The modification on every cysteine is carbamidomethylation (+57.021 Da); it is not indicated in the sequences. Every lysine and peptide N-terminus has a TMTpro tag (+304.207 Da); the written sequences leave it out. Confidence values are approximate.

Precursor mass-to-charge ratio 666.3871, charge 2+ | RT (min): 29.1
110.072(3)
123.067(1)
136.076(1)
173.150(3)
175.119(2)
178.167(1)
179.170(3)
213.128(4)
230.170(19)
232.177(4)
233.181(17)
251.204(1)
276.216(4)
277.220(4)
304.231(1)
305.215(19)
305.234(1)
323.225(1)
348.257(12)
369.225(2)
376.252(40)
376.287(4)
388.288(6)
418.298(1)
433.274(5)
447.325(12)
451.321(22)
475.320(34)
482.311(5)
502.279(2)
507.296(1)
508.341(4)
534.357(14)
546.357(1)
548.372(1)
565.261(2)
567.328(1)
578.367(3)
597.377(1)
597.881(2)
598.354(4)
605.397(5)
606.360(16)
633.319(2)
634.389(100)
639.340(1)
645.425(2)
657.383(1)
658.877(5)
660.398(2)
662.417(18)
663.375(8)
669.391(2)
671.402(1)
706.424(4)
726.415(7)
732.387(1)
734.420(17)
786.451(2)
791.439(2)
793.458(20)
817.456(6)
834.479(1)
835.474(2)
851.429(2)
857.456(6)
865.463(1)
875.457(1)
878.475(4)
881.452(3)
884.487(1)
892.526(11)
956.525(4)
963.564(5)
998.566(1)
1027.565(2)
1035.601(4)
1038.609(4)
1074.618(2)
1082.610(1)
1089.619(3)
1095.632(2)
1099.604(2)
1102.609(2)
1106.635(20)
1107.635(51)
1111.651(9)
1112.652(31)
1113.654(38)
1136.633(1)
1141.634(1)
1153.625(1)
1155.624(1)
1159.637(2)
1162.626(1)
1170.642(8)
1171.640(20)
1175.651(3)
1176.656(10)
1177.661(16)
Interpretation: AVMGAM[Oxidation]K
Confidence in the match: 99%
Not ruled out: -
Chemical formula: C45[13C]14H104N10[15N]4O15S2 | Monoisotopic mass: 1330.7598 Da | Precursor mass error: -0.1 ppm | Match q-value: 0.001 | Protein match: Xaa-Pro dipeptidase (PEPD, P12955) | Taxon: Homo sapiens
Ions assigned: precursor-CH4SO(2+) (634.39); b_1 (376.25); b_2 (475.32); y_1 (451.32); y_5-CH4SO (793.46); cleaved tag (305.22); y_4-CH4SO (662.42); b_5 (734.42); b_3 (606.36); y_2-CH4SO (534.36); a_1 (348.26); a_2 (447.33); y_6-CH4SO (892.53); y_4 (726.42); b_6-CH4SO (817.46); y_5 (857.46); y_3-CH4SO (605.40); a_5 (706.42); y_2 (598.35); y_6 (956.53); a_3 (578.37); b_6 (881.45); y_3 (669.39); precursor-H2O(2+) (657.38)

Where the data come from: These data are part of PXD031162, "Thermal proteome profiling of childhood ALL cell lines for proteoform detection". organism=Homo sapiens. The sample: material: cells; health: childhood B cell precursor acute lymphoblastic leukemia; extract: soluble protein after heat treatment; fraction: 56. The digestion used trypsin. Instrument used: Q Exactive HF. Fragmentation used: HCD.